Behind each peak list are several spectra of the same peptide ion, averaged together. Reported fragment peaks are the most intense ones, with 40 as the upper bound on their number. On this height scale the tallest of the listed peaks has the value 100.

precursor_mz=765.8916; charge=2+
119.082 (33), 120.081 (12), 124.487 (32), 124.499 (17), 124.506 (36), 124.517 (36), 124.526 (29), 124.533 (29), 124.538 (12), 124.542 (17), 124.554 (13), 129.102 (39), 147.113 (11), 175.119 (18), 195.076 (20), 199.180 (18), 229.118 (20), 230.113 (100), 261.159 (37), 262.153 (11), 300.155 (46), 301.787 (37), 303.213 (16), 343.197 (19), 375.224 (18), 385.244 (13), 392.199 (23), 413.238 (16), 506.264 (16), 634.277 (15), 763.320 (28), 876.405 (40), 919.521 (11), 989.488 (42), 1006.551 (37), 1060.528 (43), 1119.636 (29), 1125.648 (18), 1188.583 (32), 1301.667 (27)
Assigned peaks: y1 175.119, b2 230.113, y2 262.153, b3 343.197, y5 634.277, y6 763.320, y7 876.405, y8 989.488, y9 1060.528, y10 1188.583, y11 1301.667
Peptide call: TQLQALLENEESR - 0.99
Modifications: none | Molecular formula: C63H107N19O25 | Matched intensity: 35% | Order not fixed by the main ion series: T1-Q2, N9-E11

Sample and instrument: The sample derives from Escherichia coli. Method used for fragmentation: HCD.